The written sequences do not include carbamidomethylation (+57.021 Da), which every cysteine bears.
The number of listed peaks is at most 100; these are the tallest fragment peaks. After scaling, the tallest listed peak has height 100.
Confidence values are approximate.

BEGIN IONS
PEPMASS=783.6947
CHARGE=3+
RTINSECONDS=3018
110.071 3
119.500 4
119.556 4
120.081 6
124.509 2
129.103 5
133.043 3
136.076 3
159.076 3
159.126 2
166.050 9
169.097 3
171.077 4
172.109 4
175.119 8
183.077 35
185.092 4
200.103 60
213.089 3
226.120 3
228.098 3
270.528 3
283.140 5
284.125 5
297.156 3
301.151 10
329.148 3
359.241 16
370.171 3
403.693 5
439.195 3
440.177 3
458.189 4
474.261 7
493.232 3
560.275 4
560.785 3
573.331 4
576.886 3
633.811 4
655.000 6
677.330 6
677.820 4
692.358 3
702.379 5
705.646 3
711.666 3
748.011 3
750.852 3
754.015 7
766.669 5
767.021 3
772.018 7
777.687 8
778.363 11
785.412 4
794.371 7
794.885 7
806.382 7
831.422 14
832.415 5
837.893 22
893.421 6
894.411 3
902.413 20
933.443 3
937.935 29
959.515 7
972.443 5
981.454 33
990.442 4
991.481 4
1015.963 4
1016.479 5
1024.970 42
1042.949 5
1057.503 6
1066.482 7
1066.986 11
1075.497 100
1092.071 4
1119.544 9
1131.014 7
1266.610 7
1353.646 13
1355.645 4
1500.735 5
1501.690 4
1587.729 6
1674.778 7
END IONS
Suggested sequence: AQTSSAESSFSFCKEEVDALR (prob. 99%)
Mods: only the fixed ones; Calculated monoisotopic mass: 2348.0591 Da; Intensity explained: 74%; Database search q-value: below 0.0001; Residues whose order the peaks leave open: A1-Q2, A19-L20
Annotated peaks: 1075.50 is y19++, 200.10 is b2, 1024.97 is y18++, 183.08 is b2-NH3, 981.45 is y17++, 937.94 is y16++, 837.89 is y14++, 902.41 is y15++, 359.24 is y3, 831.42 is y7, 1353.65 is y11, 1066.99 is y19-NH3++, 301.15 is b3, 1119.54 is y9, 777.69 is precursor-H2O+++, 175.12 is y1, 1266.61 is y10, 1066.48 is y19-H2O++, 1131.01 is y20-NH3++, 794.37 is y13++, 474.26 is y4, 1674.78 is y14, 959.52 is y8, 677.33 is y11++, 893.42 is y15-H2O++, 120.08 is imm. F, 1587.73 is y13, 702.38 is y6, 972.44 is y17-H2O++, 1500.74 is y12, 284.13 is b3-NH3, 283.14 is b3-H2O, 172.11 is a2, 573.33 is y5, 633.81 is y10++, 458.19 is b5-NH3, 560.28 is y9++, 1015.96 is y18-H2O++, 750.85 is y12++, 159.08 is int(SA), 370.17 is b4-H2O, 133.04 is imm. C(cam)

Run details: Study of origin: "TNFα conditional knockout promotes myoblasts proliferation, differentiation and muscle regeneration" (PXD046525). Sample origin: Mus musculus. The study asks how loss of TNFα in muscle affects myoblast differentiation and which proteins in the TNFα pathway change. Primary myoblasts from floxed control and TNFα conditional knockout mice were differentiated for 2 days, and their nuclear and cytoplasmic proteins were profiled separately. Sample conditions: material: primary myoblasts; genotype: floxed control (Tnf flox); time: 2 days differentiation; extract: nuclear protein fraction. The peptides result from digestion with trypsin. These are HCD spectra acquired on Orbitrap Exploris 480.